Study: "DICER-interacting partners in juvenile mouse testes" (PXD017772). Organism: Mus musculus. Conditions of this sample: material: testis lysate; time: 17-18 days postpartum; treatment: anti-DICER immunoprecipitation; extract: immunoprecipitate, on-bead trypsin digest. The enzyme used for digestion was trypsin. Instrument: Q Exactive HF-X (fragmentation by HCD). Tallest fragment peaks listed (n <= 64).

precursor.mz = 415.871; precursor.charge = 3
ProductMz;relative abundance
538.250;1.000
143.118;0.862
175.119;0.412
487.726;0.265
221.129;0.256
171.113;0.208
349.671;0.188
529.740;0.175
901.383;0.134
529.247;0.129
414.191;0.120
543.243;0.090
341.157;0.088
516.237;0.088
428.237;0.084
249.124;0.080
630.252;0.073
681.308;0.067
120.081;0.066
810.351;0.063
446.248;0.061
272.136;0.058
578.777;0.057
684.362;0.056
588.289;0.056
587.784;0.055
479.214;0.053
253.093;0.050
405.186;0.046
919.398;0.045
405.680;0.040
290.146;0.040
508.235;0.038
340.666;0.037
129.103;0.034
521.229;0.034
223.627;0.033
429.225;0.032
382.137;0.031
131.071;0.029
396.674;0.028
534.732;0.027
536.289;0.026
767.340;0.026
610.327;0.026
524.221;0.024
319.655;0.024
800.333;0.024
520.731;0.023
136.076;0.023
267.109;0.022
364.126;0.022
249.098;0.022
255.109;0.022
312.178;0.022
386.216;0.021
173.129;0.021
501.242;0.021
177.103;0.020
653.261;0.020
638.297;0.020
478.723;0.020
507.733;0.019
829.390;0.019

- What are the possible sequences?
  AVTFEHDRDR
Certainty: very high, 99%

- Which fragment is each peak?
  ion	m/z
y1	175.119
y2	290.146
y3	446.248
y3++	223.627
y5++	349.671
y6++	414.191
y7++	487.726
y8++	538.250
y9++	587.784
b2	171.113
y2-H2O	272.136
y3-H2O	428.237
y3-NH3	429.225
y5-NH3	681.308
y5-H2O++	340.666
y5-NH3++	341.157
y6-NH3	810.351
y6-H2O++	405.186
y6-NH3++	405.680
y7-H2O++	478.723
y7-NH3++	479.214
y8-H2O++	529.247
y8-NH3++	529.740
y9-H2O++	578.777
a2	143.118
int TF-CO	221.129
int EH-H2O	249.098
int TF	249.124
int HD	253.093
int EH	267.109
int EHD-H2O	364.126
int EHD	382.137
int HDRD	524.221
imm F	120.081
y9++ 13C	588.289

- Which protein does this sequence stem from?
  Nephrocystin-3 (Nphp3, Q7TNH6), residues 154 to 163.

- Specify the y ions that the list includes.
  y1, y2, y3, y5, y6, y7, y8 and y9.